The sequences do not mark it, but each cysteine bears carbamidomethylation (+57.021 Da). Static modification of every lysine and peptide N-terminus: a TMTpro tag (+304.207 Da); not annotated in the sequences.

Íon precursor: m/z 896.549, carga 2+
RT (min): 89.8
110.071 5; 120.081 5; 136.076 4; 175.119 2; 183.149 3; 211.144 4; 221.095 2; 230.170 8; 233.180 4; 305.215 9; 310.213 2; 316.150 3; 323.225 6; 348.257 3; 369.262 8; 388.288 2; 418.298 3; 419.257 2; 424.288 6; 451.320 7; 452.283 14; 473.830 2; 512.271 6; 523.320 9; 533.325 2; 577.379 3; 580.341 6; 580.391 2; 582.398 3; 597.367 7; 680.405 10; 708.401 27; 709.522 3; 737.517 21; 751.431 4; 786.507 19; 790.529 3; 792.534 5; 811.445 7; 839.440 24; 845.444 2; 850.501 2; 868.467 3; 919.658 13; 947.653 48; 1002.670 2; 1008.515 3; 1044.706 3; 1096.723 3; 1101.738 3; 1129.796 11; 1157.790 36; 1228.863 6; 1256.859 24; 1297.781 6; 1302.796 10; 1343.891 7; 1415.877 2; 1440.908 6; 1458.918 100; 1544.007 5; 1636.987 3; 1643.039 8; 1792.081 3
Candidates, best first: {"KPIPLVSDLAM": 0.80, "KPLPLVSDLAM": 0.15}
These differ only by I and L, which have the same mass.
Observed mass: 1791.083 Da
Identified fragments under the best match: 183.15 (PI-CO internal); 211.14 (PI internal); 221.10 (y2); 305.22 (tag ion); 310.21 (PLV internal); 316.15 (SDL internal); 512.27 (PLVSD internal); 709.52 (a1); 737.52 (b1); 786.51 (b9^2); 845.44 (y8); 919.66 (a3); 947.65 (b3); 1044.71 (b4); 1129.80 (a5); 1157.79 (b5); 1228.86 (a6); 1256.86 (b6); 1343.89 (b7); 1440.91 (b8-H2O); 1458.92 (b8); 1643.04 (b10); 1792.08 (precursor)

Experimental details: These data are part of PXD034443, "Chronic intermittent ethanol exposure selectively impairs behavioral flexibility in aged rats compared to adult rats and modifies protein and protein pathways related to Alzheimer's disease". Species sampled: Rattus norvegicus. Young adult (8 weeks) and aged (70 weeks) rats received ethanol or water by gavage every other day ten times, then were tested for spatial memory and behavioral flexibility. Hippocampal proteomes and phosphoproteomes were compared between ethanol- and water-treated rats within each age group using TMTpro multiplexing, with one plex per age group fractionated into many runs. Experimental condition: material: hippocampus; time: young adult (8 weeks old at start); tmt mix: ethanol gavage and water gavage rats; fraction: 16. The digestion used trypsin. Tandem mass spectra were obtained on Q Exactive HF.